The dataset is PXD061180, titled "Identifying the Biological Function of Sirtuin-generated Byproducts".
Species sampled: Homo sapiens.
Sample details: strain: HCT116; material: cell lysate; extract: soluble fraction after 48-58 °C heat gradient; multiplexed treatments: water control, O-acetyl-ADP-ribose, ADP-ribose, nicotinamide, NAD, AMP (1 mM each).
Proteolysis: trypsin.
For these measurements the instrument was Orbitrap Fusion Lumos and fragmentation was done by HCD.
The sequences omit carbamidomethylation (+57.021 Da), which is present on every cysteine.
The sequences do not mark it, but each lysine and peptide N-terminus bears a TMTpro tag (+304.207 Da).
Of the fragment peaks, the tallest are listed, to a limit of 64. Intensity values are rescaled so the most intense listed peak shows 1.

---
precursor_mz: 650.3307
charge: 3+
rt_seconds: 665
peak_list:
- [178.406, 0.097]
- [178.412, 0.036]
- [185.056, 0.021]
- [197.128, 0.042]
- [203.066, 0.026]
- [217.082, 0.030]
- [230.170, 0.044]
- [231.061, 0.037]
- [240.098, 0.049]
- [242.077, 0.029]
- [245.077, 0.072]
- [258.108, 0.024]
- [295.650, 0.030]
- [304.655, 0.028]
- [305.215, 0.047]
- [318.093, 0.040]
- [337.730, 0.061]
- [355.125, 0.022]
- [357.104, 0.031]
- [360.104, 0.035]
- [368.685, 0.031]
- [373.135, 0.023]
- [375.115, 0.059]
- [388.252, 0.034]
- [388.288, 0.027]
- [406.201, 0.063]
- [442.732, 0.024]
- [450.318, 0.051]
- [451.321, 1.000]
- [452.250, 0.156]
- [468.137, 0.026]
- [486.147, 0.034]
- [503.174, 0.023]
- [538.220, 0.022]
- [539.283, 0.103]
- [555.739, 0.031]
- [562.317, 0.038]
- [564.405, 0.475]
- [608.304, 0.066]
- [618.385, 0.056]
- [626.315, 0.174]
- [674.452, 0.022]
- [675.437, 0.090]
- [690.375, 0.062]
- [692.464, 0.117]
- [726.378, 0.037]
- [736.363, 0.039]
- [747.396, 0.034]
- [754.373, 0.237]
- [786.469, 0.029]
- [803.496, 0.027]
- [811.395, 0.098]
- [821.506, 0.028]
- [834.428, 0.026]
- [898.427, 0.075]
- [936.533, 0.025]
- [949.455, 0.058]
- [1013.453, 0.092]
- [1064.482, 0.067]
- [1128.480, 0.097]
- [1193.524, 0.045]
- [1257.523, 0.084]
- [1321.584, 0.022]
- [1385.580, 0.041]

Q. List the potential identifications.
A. M[+15.9949]SSQGSDDEQIK
Est. probability: 99%
Competing matches: none found

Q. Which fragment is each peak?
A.
451.321,y1
564.405,y2
692.464,y3
821.506,y4
936.533,y5
452.250,b1
539.283,b2
626.315,b3
754.373,b4
811.395,b5
898.427,b6
1013.453,b7
1128.480,b8
1257.523,b9
1385.580,b10
674.452,y3-H2O
675.437,y3-NH3
803.496,y4-H2O
562.317,b3-CH4SO
608.304,b3-H2O
690.375,b4-CH4SO
736.363,b4-H2O
747.396,b5-CH4SO
834.428,b6-CH4SO
949.455,b7-CH4SO
1064.482,b8-CH4SO
1193.524,b9-CH4SO
1321.584,b10-CH4SO
726.378,a4
185.056,SD-H2O internal
203.066,SD internal
217.082,DE-CO internal
231.061,DD internal
240.098,EQ-H2O internal
245.077,DE internal
258.108,EQ internal
318.093,SDD internal
355.125,DEQ-H2O internal
360.104,DDE internal
373.135,DEQ internal
375.115,GSDD internal
305.215,whole tag